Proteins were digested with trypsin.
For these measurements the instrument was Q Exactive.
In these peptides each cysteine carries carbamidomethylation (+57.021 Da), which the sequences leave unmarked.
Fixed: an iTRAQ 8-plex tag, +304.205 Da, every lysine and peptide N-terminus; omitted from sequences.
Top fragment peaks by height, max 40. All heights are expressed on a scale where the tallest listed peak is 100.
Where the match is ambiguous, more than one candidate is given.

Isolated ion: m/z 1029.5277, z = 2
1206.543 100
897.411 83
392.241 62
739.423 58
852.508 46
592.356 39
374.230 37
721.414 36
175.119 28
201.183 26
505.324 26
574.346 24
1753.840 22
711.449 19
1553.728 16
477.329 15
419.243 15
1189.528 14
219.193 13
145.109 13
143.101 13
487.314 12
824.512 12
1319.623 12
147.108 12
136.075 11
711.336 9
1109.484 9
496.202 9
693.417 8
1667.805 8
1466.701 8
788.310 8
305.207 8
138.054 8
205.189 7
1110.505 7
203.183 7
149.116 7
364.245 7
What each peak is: 175.119 = y1, 364.245 = a1, 392.241 = b1, 477.329 = a2, 487.314 = b2-H2O, 496.202 = internal PPDGE, 505.324 = b2, 574.346 = b3-H2O, 592.356 = b3, 711.336 = y5, 721.414 = b4-H2O, 739.423 = b4, 824.512 = a5, 852.508 = b5, 897.411 = y7, 1109.484 = y9, 1189.528 = y10-NH3, 1206.543 = y10, 1319.623 = y11, 1466.701 = y12, 1553.728 = y13
Proposed peptide: SISFIPPDGEFELM(ox)R
Estimated probability: 0.99
Modifications: oxidation on M14; Formula: C86[13C]7H144N21[15N]O28S; Mass error: -1.8 ppm; Matched intensity: 72%; Bonds covered: 9 of 14; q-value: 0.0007; Measured neutral mass: 2057.041 Da; Order not shown by the fragments: P7-D8, G9-E10, F11-M14